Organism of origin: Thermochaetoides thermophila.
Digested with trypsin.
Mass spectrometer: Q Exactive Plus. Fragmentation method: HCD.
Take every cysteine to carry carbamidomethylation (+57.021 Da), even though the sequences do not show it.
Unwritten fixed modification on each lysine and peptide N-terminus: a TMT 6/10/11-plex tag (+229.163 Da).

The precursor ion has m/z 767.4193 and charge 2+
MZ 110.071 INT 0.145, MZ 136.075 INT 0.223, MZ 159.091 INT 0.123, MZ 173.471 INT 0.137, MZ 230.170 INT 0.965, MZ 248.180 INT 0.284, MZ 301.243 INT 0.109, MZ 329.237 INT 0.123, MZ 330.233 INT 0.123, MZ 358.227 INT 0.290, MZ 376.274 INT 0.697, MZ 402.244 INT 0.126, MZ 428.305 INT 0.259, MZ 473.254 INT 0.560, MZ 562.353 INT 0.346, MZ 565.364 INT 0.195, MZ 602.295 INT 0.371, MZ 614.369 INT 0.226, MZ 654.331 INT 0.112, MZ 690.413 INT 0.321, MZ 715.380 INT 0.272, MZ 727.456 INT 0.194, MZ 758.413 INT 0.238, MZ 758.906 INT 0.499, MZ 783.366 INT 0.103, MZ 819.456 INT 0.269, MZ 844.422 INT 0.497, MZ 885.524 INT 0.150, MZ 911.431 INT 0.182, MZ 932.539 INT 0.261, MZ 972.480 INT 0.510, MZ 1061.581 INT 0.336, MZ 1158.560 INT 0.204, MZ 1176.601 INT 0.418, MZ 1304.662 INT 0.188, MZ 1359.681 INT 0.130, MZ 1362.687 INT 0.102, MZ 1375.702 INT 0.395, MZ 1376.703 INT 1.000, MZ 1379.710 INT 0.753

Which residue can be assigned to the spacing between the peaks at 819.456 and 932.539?
Measured gap 113.083 versus residue mass 113.084: a match to leucine or isoleucine (L/I).

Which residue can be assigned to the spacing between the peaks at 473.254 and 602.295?
It works out to 129.041, which fits glutamate (E) (residue mass 129.043).

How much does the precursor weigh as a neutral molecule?
1532.824 Da, where the mass equals 2 times (m/z − 1.00728).

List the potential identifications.
QDELEQWK, 0.99

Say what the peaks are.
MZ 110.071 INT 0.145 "?", MZ 136.075 INT 0.223 "?", MZ 159.091 INT 0.123 "Imm-W", MZ 173.471 INT 0.137 "?", MZ 230.170 INT 0.965 "cleaved tag", MZ 248.180 INT 0.284 "?", MZ 301.243 INT 0.109 "?", MZ 329.237 INT 0.123 "?", MZ 330.233 INT 0.123 "a1", MZ 358.227 INT 0.290 "b1", MZ 376.274 INT 0.697 "y1", MZ 402.244 INT 0.126 "?", MZ 428.305 INT 0.259 "?", MZ 473.254 INT 0.560 "b2", MZ 562.353 INT 0.346 "y2", MZ 565.364 INT 0.195 "?", MZ 602.295 INT 0.371 "b3", MZ 614.369 INT 0.226 "?", MZ 654.331 INT 0.112 "?", MZ 690.413 INT 0.321 "y3", MZ 715.380 INT 0.272 "b4", MZ 727.456 INT 0.194 "?", MZ 758.413 INT 0.238 "prec-H2O²⁺", MZ 758.906 INT 0.499 "prec-NH3²⁺", MZ 783.366 INT 0.103 "?", MZ 819.456 INT 0.269 "y4", MZ 844.422 INT 0.497 "b5", MZ 885.524 INT 0.150 "?", MZ 911.431 INT 0.182 "?", MZ 932.539 INT 0.261 "y5", MZ 972.480 INT 0.510 "b6", MZ 1061.581 INT 0.336 "y6", MZ 1158.560 INT 0.204 "b7", MZ 1176.601 INT 0.418 "y7", MZ 1304.662 INT 0.188 "?", MZ 1359.681 INT 0.130 "?", MZ 1362.687 INT 0.102 "?", MZ 1375.702 INT 0.395 "?", MZ 1376.703 INT 1.000 "?", MZ 1379.710 INT 0.753 "?"
Looks chimeric with: VDLGITGYDQVQEHDAGVR, 3+, precursor 767.73. Ions: y4 402.244, b4 614.369, y6 654.331, b5 727.456, y7 783.366, b7 885.524, y8 911.431